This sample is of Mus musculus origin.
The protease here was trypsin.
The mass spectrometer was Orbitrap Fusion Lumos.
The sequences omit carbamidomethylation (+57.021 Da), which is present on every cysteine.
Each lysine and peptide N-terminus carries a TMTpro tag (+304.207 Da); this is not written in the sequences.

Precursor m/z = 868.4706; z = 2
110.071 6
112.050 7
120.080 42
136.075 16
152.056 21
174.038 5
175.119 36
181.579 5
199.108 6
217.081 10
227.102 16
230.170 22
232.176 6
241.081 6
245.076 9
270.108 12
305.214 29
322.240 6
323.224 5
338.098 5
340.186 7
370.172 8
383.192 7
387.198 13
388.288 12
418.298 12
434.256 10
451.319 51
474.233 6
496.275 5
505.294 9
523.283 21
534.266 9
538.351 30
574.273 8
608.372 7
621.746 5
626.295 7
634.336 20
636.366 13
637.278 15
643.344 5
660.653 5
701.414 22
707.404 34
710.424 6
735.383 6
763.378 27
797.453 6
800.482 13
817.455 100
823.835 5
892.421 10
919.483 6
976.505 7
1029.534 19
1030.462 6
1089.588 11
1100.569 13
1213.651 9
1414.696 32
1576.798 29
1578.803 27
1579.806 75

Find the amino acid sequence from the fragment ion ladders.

The precursor ion at m/z 868.4706 carries charge 2+, so its neutral mass is 1734.927 Da.

Beginning at water plus a proton (19.018), read the y ions from the C-terminus:
y1 175.119: +156.101 = R
y3 387.198: +212.079 = a gap, perhaps D + P
y4 534.266: +147.068 = F
y 817.455: +283.189 = a gap (residues unknown)
y 1029.534: +212.079 = a gap, perhaps D + P
y 1100.569: +71.035 = A
y 1213.651: +113.082 = L/I
Taking the last y ion from MH+ leaves 522.28 = a gap, perhaps A + M(+15.99), or M + S, after taking off the terminal +304.21

b ions, from the N-terminus, starting at a proton (1.007):
b 523.283: +522.276 = a gap, perhaps A + M(+15.99), or M + S, after taking off the terminal +304.21
b 636.366: +113.083 = L/I
b 707.404: +71.038 = A
b 919.483: +212.079 = a gap, perhaps D + P
b 976.505: +57.022 = G
b 1089.588: +113.083 = L/I

Across the two ladders, b 1089.588 to the complement of y 534.266: 113.09 = L/I

Together the steps give [522.276]LA[212.079]GLLF[212.079]R, with each open stretch written as its mass. Any L could be I.

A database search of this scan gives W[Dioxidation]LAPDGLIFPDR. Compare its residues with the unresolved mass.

[TMTpro]-W[Dioxidation] weighs 522.276, for the gap of 522.276.
PD weighs 212.080, for the gap of 212.079.
PD weighs 212.080, for the gap of 212.079.
Total: 1734.927 Da calculated, 1734.927 Da from the precursor.

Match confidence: probable
Interpreted peaks:
ion	m/z
y1	175.12
y3	387.20
y4	534.27
y7	817.46
y9	1029.53
y10	1100.57
y11	1213.65
b1	523.28
b2	636.37
b3	707.40
b5	919.48
b6	976.51
b7	1089.59
y3-NH3	370.17
a2	608.37
internal PDG	270.11
internal PDGL	383.19
internal PDGLI	496.28
internal PDGLIF	643.34
imm F	120.08
cleaved tag	305.21